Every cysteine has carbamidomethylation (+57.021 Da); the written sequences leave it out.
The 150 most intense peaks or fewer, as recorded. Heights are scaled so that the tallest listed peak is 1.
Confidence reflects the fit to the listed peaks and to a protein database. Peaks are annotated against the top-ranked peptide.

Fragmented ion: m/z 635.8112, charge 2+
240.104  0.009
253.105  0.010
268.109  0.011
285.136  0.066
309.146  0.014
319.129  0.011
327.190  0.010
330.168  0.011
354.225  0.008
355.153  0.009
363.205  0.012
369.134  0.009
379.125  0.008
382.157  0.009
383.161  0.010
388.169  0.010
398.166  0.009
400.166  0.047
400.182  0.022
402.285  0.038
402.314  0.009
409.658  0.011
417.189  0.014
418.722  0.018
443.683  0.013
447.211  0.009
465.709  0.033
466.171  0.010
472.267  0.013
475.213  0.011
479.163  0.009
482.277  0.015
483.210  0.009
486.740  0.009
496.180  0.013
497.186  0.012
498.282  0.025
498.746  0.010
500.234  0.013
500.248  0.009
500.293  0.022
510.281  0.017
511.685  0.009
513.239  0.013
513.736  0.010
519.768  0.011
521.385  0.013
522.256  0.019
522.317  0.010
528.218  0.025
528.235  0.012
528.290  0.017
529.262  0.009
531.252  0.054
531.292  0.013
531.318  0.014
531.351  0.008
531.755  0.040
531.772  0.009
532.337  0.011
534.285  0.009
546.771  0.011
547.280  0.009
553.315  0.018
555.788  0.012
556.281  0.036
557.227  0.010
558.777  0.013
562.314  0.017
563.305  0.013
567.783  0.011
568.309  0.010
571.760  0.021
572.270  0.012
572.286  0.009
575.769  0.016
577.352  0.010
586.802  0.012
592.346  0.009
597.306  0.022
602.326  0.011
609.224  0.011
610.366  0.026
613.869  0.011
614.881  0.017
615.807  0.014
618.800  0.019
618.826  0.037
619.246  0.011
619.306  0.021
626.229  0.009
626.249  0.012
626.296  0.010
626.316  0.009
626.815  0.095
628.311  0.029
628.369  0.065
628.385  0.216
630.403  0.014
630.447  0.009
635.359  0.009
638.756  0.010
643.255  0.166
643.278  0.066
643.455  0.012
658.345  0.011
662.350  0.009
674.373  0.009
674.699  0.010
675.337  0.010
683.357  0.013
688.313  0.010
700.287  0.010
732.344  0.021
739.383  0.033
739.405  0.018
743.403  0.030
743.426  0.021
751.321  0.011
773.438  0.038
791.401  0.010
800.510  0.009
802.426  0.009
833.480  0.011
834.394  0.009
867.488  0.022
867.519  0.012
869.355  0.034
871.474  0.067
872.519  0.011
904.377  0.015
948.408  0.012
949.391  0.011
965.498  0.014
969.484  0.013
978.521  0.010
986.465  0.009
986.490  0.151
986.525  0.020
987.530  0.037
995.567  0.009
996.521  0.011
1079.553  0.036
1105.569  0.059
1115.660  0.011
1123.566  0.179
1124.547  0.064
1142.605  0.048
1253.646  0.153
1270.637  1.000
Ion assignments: {"628.385": "y(5)", "1123.566": "y(9)", "643.255": "b(5)", "986.490": "y(8)", "626.815": "precursor-H2O++", "871.474": "y(7)", "285.136": "b(2)", "1105.569": "y(9)-H2O", "400.166": "b(3)", "402.285": "y(3)", "869.355": "b(7)", "743.403": "y(6)", "610.366": "y(5)-H2O", "528.218": "b(4)", "482.277": "internal PEVR", "531.318": "y(4)", "969.484": "y(8)-NH3", "496.180": "internal HDQD", "363.205": "y(6)-H2O++", "382.157": "b(3)-H2O", "626.229": "b(5)-NH3"}
Possible identities:
* FHDQDPEVRK | 99%
Theoretical neutral mass: 1269.6102 Da; Cleavages seen: 7 of 9; Precursor neutral mass: 1269.608 Da

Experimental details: Origin (species): Arabidopsis thaliana. Sample details: material: seedlings; time: 10 days; extract: anti-GFP immunoprecipitation. The digesting enzyme was trypsin. MS instrument: timsTOF Pro | fragmentation: CID.